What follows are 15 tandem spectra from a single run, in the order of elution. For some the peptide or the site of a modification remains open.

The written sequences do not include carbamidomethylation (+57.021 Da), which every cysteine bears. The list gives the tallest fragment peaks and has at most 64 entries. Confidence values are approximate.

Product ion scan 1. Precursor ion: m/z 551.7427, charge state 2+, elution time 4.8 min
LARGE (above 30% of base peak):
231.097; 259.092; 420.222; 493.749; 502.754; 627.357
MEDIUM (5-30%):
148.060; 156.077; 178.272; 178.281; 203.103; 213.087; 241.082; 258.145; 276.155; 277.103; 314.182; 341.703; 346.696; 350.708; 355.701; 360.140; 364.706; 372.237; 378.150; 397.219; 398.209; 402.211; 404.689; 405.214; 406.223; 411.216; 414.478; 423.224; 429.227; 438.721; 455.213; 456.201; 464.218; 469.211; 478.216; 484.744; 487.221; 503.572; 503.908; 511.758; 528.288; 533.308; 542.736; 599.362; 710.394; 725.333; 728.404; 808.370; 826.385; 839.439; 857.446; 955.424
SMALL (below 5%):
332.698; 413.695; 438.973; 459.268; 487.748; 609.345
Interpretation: SRKSS[Phospho]VTEE
Estimated confidence: 0.85
Also possible: SRKS[Phospho]SVTEE (0.15)
Too few site-determining ions to place the modification firmly.
Chemical formula: C40H72N13O21P
Precursor neutral mass: 1101.471 Da
Order taken from the database: S1-K3, S5-V6
Ion assignments (first sequence): [(148.060, "y1+"), (277.103, "y2+"), (378.150, "y3+"), (372.237, "b3+"), (459.268, "b4+"), (725.333, "b6+"), (826.385, "b7+"), (413.695, "b7++"), (955.424, "b8+"), (478.216, "b8++"), (259.092, "y2-H2O+"), (360.140, "y3-H2O+"), (528.288, "b5-H3PO4+"), (627.357, "b6-H3PO4+"), (314.182, "b6-H3PO4++"), (728.404, "b7-H3PO4+"), (808.370, "b7-H2O+"), (364.706, "b7-H3PO4++"), (404.689, "b7-H2O++"), (857.446, "b8-H3PO4+"), (429.227, "b8-H3PO4++"), (469.211, "b8-H2O++"), (502.754, "precursor-H3PO4++"), (542.736, "precursor-H2O++"), (203.103, "int TE-CO"), (213.087, "int TE-H2O"), (231.097, "int TE")]

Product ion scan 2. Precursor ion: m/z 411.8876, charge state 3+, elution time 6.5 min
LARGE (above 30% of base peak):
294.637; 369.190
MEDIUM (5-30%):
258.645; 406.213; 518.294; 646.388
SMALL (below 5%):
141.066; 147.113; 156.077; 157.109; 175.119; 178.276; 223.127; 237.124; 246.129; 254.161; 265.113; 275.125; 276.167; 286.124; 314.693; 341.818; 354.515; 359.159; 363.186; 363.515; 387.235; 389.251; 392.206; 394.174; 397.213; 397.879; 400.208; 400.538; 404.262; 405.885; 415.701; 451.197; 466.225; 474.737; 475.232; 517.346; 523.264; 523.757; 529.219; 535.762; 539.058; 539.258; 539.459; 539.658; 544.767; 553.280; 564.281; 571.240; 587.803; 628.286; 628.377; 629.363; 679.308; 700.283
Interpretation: unassigned
Precursor neutral mass: 1232.641 Da

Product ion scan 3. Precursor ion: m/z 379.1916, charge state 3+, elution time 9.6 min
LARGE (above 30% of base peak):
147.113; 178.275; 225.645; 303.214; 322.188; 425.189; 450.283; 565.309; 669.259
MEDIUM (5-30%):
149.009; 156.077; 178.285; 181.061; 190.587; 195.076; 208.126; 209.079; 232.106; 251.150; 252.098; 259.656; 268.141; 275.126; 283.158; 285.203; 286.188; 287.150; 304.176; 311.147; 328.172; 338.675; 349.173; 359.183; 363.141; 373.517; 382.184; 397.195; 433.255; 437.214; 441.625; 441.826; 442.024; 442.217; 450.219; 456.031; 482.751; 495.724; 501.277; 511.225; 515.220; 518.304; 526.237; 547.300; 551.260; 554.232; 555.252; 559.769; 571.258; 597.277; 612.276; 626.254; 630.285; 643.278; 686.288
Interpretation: [Carbamyl]-QRNEDFRK
Estimated confidence: 0.80
Precursor neutral mass: 1134.553 Da
Ion assignments: [(147.113, "y1+"), (303.214, "y2+"), (450.283, "y3+"), (225.645, "y3++"), (565.309, "y4+"), (283.158, "y4++"), (482.751, "y7++"), (328.172, "b2+"), (442.217, "b3+"), (571.258, "b4+"), (686.288, "b5+"), (285.203, "y2-H2O+"), (286.188, "y2-NH3+"), (433.255, "y3-NH3+"), (547.300, "y4-H2O+"), (338.675, "y5-H2O++"), (311.147, "b2-NH3+"), (156.077, "b2-NH3++"), (425.189, "b3-NH3+"), (554.232, "b4-NH3+"), (669.259, "b5-NH3+"), (373.517, "precursor-NH3+++"), (304.176, "int FR"), (515.220, "int RNED")]

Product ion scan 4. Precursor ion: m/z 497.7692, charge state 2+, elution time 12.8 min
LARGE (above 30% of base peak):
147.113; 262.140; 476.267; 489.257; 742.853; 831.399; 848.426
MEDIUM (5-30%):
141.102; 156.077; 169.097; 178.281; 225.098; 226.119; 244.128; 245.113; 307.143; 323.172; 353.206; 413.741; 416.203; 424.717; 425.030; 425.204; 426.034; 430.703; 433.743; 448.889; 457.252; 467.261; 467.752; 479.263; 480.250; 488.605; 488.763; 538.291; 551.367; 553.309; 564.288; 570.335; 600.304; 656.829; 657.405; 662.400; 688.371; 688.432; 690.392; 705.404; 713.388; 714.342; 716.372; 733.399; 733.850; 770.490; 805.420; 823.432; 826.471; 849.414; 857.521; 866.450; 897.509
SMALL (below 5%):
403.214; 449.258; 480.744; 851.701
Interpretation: [Carbamyl]-KRELYDK
Estimated confidence: 0.90
Chemical formula: C43H71N13O14
Precursor neutral mass: 993.524 Da
Order taken from the database: R2-E3
Ion assignments: [(147.113, "y1+"), (262.140, "y2+"), (425.204, "y3+"), (538.291, "y4+"), (823.432, "y6+"), (457.252, "b3+"), (570.335, "b4+"), (733.399, "b5+"), (848.426, "b6+"), (424.717, "b6++"), (244.128, "y2-H2O+"), (245.113, "y2-NH3+"), (805.420, "y6-H2O+"), (403.214, "y6-H2O++"), (553.309, "b4-NH3+"), (716.372, "b5-NH3+"), (831.399, "b6-NH3+"), (416.203, "b6-NH3++"), (705.404, "a5+"), (488.763, "precursor-H2O++"), (489.257, "precursor-NH3++")]

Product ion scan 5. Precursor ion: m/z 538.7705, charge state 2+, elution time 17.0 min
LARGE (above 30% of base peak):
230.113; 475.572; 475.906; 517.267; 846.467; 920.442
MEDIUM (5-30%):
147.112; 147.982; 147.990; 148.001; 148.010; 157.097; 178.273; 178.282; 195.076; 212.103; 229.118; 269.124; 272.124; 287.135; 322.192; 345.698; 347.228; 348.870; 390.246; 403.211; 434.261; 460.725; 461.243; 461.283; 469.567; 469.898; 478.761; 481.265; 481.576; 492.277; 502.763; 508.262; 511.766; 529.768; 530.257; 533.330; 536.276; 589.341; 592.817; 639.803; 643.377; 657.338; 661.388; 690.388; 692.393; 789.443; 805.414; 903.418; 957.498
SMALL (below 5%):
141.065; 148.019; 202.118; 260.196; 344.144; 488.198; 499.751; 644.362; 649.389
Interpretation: [Carbamyl]-LDDTQASRK
Estimated confidence: 0.85
Chemical formula: C42H73N15O18
Precursor neutral mass: 1075.526 Da
Order taken from the database: S7-R8
Ion assignments: [(147.112, "y1+"), (390.246, "y3+"), (461.283, "y4+"), (589.341, "y5+"), (690.388, "y6+"), (345.698, "y6++"), (805.414, "y7+"), (403.211, "y7++"), (920.442, "y8+"), (460.725, "y8++"), (157.097, "b1+"), (272.124, "b2+"), (488.198, "b4+"), (903.418, "y8-NH3+"), (529.768, "precursor-H2O++"), (530.257, "precursor-NH3++"), (269.124, "int QAS-H2O"), (287.135, "int QAS")]

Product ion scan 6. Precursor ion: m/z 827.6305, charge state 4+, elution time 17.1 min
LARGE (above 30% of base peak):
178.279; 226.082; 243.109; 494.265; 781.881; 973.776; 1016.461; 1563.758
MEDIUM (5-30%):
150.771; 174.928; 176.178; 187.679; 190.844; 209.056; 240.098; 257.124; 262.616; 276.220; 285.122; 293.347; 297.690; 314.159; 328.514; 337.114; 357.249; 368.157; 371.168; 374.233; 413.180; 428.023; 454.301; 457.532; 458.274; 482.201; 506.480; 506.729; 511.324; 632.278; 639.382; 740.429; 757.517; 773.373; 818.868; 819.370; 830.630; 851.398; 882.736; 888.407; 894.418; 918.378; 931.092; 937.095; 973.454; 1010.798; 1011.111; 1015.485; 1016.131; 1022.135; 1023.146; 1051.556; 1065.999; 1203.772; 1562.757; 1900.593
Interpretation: NQQQQQGNNHTNGTGHPGNQDSSHTQGPPLK as its M+1 isotope
Estimated confidence: 0.70
Also possible: NQQQQQGNNHTN[Deamidated]GTGHPGNQDSSHTQGPPLK (0.20)
A deamidated peptide is hard to tell from a heavier isotope of the unmodified one.
Precursor neutral mass: 3306.493 Da (M+1 peak)
Ion assignments (first sequence): [(357.249, "y3+"), (454.301, "y4+"), (511.324, "y5+"), (639.382, "y6+"), (740.429, "y7+"), (1051.556, "y10+"), (1562.757, "y15+"), (781.881, "y15++"), (851.398, "y25+++"), (1022.135, "y29+++"), (243.109, "b2+"), (371.168, "b3+"), (773.373, "y15-NH3++"), (226.082, "b2-NH3+"), (482.201, "b4-NH3+"), (413.180, "int SSHT"), (1563.758, "y15+ iso1")]

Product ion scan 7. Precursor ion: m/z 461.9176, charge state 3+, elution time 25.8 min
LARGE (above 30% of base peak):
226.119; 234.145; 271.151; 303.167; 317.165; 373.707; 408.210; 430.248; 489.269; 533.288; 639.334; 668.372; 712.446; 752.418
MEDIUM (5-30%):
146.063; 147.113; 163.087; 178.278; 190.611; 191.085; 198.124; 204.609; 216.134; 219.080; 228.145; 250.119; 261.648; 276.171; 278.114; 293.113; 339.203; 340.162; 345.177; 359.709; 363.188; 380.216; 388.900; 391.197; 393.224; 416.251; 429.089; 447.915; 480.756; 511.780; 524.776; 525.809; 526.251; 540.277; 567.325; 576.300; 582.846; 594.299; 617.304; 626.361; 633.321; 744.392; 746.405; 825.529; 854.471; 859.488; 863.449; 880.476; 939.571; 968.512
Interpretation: [Carbamyl]-FKPNSVTYRTK
Estimated confidence: 0.75
Precursor neutral mass: 1382.731 Da
Ion assignments: [(147.113, "y1+"), (567.325, "y4+"), (668.372, "y5+"), (854.471, "y7+"), (968.512, "y8+"), (533.288, "y9++"), (617.304, "b5+"), (524.776, "y9-NH3++"), (163.087, "a1+")]

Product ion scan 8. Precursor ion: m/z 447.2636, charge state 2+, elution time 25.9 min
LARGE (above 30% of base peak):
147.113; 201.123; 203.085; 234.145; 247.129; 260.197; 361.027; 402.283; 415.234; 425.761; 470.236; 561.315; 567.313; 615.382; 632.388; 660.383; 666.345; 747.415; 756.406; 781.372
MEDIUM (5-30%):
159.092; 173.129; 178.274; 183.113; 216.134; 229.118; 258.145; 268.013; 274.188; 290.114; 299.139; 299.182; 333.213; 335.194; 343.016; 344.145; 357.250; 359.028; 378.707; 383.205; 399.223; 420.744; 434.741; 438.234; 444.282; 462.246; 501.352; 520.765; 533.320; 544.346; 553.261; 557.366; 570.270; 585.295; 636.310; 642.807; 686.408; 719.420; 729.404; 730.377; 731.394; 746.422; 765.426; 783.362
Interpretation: [Carbamyl]-VRYVVSK
Estimated confidence: 0.75
Precursor neutral mass: 892.513 Da
Ion assignments: [(147.113, "y1+"), (234.145, "y2+"), (333.213, "y3+"), (299.182, "b2+"), (462.246, "b3+"), (561.315, "b4+"), (660.383, "b5+"), (747.415, "b6+"), (216.134, "y2-H2O+"), (729.404, "b6-H2O+"), (533.320, "a4+"), (632.388, "a5+"), (719.420, "a6+")]

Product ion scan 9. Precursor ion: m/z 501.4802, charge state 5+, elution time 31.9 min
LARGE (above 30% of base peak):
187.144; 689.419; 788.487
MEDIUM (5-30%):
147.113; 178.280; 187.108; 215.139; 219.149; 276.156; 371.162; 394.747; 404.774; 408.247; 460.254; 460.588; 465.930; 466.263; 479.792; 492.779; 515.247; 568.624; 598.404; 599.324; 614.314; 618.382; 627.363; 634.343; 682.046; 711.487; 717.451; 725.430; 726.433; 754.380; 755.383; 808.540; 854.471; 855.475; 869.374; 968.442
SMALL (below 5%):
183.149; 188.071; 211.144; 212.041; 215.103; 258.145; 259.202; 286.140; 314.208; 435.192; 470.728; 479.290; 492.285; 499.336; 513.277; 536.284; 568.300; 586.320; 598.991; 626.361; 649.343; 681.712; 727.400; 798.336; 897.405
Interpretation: KAGEEVIAGPERENDVPLVVRPK as its M+1 isotope
Estimated confidence: 0.90
Chemical formula: C109H184N32O35
Precursor neutral mass: 2502.365 Da (M+1 peak)
Order taken from the database: K1-E5, A8-V16, V20-P22
Ion assignments: [(147.113, "y1+"), (499.336, "y4+"), (598.404, "y5+"), (711.487, "y6+"), (808.540, "y7+"), (404.774, "y7++"), (515.247, "b5+"), (614.314, "b6+"), (727.400, "b7+"), (586.320, "a6+")]

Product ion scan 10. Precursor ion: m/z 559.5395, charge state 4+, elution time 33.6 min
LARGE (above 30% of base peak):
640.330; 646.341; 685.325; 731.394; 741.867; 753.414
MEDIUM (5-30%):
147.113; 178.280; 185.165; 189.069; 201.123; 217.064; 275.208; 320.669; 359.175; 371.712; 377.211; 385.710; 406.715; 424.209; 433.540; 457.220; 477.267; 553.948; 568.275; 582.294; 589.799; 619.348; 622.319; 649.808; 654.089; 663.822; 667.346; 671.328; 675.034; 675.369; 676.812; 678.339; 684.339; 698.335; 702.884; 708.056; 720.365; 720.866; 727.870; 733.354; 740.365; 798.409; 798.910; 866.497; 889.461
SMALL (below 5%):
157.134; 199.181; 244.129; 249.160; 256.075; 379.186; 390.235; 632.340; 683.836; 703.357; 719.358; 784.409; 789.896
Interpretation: [Carbamyl]-RPEGMHREVYALLYSDKK
Estimated confidence: 0.70
Precursor neutral mass: 2234.129 Da
Ion assignments: [(147.113, "y1+"), (275.208, "y2+"), (390.235, "y3+"), (477.267, "y4+"), (640.330, "y5+"), (320.669, "y5++"), (753.414, "y6+"), (377.211, "y6++"), (866.497, "y7+"), (568.275, "b9++"), (379.186, "b9+++"), (649.808, "b10++"), (433.540, "b10+++"), (685.325, "b11++"), (457.220, "b11+++"), (741.867, "b12++"), (798.409, "b13++"), (622.319, "y5-H2O+"), (676.812, "b11-NH3++"), (733.354, "b12-NH3++"), (789.896, "b13-NH3++"), (189.069, "int GM"), (244.129, "int DK"), (798.910, "b13++ iso1")]

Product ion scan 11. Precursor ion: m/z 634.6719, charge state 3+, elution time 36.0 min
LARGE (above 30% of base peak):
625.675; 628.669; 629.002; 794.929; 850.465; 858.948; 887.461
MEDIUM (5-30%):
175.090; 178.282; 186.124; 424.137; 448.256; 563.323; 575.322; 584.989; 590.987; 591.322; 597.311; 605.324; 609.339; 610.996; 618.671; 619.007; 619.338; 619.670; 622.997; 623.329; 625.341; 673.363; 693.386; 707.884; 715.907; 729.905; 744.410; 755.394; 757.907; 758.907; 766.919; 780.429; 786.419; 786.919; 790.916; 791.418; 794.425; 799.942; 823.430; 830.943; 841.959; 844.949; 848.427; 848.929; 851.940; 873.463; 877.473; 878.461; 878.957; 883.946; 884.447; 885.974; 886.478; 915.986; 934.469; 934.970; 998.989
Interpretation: no reliable match
Precursor neutral mass: 1900.994 Da

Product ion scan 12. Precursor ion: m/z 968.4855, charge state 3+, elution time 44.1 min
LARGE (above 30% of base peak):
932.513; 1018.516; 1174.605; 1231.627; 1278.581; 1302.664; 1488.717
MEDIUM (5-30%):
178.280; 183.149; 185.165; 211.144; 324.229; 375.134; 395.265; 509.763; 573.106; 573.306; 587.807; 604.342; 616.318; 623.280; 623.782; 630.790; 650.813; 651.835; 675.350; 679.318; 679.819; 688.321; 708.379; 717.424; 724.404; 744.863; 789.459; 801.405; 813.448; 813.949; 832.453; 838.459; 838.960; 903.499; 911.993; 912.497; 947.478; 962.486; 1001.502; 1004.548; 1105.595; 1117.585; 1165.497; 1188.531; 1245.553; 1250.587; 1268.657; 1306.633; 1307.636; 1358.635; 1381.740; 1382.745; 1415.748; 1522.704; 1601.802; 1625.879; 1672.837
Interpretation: VDCLSSERMSLPLLAGGVADDINTNKK
Estimated confidence: 0.90
Chemical formula: C121H207N35O43S2
Precursor neutral mass: 2902.435 Da
Order taken from the database: V1-C3, L4-S10, N23-K27
Ion assignments: [(604.342, "y5+"), (717.424, "y6+"), (832.453, "y7+"), (947.478, "y8+"), (1018.516, "y9+"), (509.763, "y9++"), (1117.585, "y10+"), (1174.605, "y11+"), (587.807, "y11++"), (1231.627, "y12+"), (616.318, "y12++"), (1302.664, "y13+"), (651.835, "y13++"), (1415.748, "y14+"), (708.379, "y14++"), (1625.879, "y16+"), (813.448, "y16++"), (375.134, "b3+"), (1165.497, "b10+"), (1278.581, "b11+"), (688.321, "b12++"), (1488.717, "b13+"), (744.863, "b13++"), (1601.802, "b14+"), (801.405, "b14++"), (1672.837, "b15+"), (630.790, "b11-H2O++"), (679.318, "b12-H2O++"), (1250.587, "a11+"), (962.486, "precursor-H2O+++"), (183.149, "int LP-CO"), (211.144, "int LP"), (324.229, "int LPL"), (395.265, "int PLLA"), (679.819, "b12-H2O++ iso1"), (813.949, "y16++ iso1")]

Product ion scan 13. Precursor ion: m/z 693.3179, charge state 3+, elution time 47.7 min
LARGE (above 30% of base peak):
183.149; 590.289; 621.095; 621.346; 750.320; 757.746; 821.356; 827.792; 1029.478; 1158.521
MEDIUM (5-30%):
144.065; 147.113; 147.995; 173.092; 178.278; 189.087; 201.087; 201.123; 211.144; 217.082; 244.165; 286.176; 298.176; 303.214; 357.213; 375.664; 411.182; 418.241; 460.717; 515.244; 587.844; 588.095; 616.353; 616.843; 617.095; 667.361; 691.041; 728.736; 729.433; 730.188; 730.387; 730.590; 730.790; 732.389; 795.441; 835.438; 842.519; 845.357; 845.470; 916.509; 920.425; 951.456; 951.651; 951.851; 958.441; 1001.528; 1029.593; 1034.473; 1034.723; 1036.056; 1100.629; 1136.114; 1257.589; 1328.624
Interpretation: [Carbamyl]-GDYFRYLAEVACGDDRK
Estimated confidence: 0.45
Precursor neutral mass: 2076.932 Da
Ion assignments: [(147.113, "y1+"), (303.214, "y2+"), (418.241, "y3+"), (590.289, "y5+"), (750.320, "y6+"), (375.664, "y6++"), (821.356, "y7+"), (411.182, "y7++"), (920.425, "y8+"), (460.717, "y8++"), (845.357, "b6+"), (958.441, "b7+"), (1029.478, "b8+"), (515.244, "b8++"), (1158.521, "b9+"), (1257.589, "b10+"), (1328.624, "b11+")]

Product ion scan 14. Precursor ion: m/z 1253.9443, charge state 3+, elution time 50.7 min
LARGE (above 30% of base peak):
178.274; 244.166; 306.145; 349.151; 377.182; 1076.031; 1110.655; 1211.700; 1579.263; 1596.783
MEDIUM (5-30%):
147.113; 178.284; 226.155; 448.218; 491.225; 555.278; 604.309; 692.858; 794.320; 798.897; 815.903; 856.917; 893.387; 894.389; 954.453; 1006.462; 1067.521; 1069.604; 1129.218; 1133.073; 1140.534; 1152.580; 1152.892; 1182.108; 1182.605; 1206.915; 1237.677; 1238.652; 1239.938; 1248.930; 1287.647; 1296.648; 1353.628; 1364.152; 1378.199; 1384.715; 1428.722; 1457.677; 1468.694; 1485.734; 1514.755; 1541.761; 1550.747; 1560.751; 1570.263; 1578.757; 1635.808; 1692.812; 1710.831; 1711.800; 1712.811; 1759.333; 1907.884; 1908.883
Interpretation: [Carbamyl]-VYANIGEDTYDIVIPVKDDPDEGEARLENEIPK
Estimated confidence: 0.40
Precursor neutral mass: 3758.811 Da
Ion assignments: [(147.113, "y1+"), (244.166, "y2+"), (1069.604, "y9+"), (1384.715, "y12+"), (692.858, "y12++"), (1596.783, "y14+"), (798.897, "y14++"), (1711.800, "y15+"), (1076.031, "y19++"), (1182.108, "y21++"), (1238.652, "y22++"), (1485.734, "y26++"), (1578.757, "y28++"), (306.145, "b2+"), (377.182, "b3+"), (491.225, "b4+"), (604.309, "b5+"), (226.155, "y2-H2O+"), (1067.521, "y19-NH3++"), (1287.647, "y23-NH3++"), (1570.263, "y28-NH3++"), (349.151, "int YAN"), (555.278, "int PVKDD"), (1182.605, "y21++ iso1"), (1712.811, "y15+ iso1")]

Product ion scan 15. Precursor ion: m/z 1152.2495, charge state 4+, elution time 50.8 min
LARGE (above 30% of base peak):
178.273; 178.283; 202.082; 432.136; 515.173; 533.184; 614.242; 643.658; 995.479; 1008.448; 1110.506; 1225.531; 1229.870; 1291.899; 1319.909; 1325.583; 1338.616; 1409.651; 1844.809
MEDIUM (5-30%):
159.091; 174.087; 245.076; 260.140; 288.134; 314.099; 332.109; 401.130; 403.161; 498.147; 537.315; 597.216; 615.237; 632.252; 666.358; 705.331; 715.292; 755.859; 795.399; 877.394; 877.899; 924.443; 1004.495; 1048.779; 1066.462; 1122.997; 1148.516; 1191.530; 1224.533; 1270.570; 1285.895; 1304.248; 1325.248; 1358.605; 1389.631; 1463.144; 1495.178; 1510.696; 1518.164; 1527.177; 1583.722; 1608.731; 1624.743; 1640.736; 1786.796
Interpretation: NSDDTVTWDEYNIQM[Oxidation]YDR[Deamidated]VIDFDENTALDDAEEESFRK
Estimated confidence: 0.55
Also possible: NSDDTVTWDEYNIQM[Oxidation]YDRVIDFDEN[Deamidated]TALDDAEEESFRK (0.20)
Too few site-determining ions to place the modification firmly.
Precursor neutral mass: 4604.969 Da
Ion assignments (first sequence): [(537.315, "y4+"), (666.358, "y5+"), (795.399, "y6+"), (924.443, "y7+"), (995.479, "y8+"), (1110.506, "y9+"), (1225.531, "y10+"), (1338.616, "y11+"), (1409.651, "y12+"), (705.331, "y12++"), (1510.696, "y13+"), (755.859, "y13++"), (1624.743, "y14+"), (877.394, "y15++"), (1008.448, "y17++"), (1389.631, "y23++"), (1463.144, "y24++"), (1527.177, "y25++"), (1583.722, "y26++"), (1640.736, "y27++"), (1148.516, "y28+++"), (1786.796, "y29++"), (1191.530, "y29+++"), (1229.870, "y30+++"), (1291.899, "y31+++"), (1325.583, "y32+++"), (1358.605, "y33+++"), (202.082, "b2+"), (432.136, "b4+"), (533.184, "b5+"), (632.252, "b6+"), (1495.178, "y25-CH4SO++"), (1518.164, "y25-H2O++"), (1608.731, "y27-CH4SO++"), (515.173, "b5-H2O+"), (614.242, "b6-H2O+"), (715.292, "b7-H2O+"), (174.087, "a2+"), (245.076, "int DE"), (260.140, "int TW-CO"), (288.134, "int TW"), (314.099, "int DDT-H2O"), (332.109, "int DDT"), (403.161, "int TWD"), (159.091, "Imm-W"), (877.899, "y15++ iso1")]

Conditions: Species in the dataset: Homo sapiens and Mus musculus. Sample conditions: genotype: JMJD5 catalytically dead mutant. Protein cleavage by trypsin. Which instrument and fragmentation? Orbitrap Fusion Lumos and HCD.